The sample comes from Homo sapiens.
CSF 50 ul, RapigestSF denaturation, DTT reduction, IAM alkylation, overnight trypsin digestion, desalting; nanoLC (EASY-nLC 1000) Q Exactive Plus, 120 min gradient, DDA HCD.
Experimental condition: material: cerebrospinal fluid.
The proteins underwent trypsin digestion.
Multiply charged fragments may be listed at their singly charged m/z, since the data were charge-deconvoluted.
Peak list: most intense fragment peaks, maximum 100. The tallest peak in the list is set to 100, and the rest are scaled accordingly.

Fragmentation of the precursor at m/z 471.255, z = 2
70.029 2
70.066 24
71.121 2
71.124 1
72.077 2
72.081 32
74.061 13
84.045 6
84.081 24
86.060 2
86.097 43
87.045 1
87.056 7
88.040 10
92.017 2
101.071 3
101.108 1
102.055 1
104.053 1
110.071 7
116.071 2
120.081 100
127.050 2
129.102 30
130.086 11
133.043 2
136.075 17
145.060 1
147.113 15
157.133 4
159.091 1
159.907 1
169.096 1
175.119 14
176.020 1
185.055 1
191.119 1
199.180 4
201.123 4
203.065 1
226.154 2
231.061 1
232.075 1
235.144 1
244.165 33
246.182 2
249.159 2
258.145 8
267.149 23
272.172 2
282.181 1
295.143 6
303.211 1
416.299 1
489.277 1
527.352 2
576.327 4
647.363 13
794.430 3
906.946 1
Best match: FFAC[Carbamidomethyl]IKR (0.99)
Chemical formula: C44H68N12O9S
Monoisotopic mass: 940.4953 Da
Intensity explained: 47%
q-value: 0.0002
Protein: Metalloproteinase inhibitor 2 (TIMP2, P16035)
Species: Homo sapiens
Observed mass: 940.495 Da
Residues the ladder does not order: none
Fragment matches: 120.081 -> immonium F, 86.097 -> immonium L/I, 84.081 -> immonium K-NH3, 267.149 -> a2, 175.119 -> y1, 647.363 -> y5, 295.143 -> b2, 576.327 -> y4, 794.430 -> y6, 133.043 -> immonium C(cam), 232.075 -> internal AC[Carbamidomethyl], 416.299 -> y3, 303.211 -> y2, 101.108 -> immonium K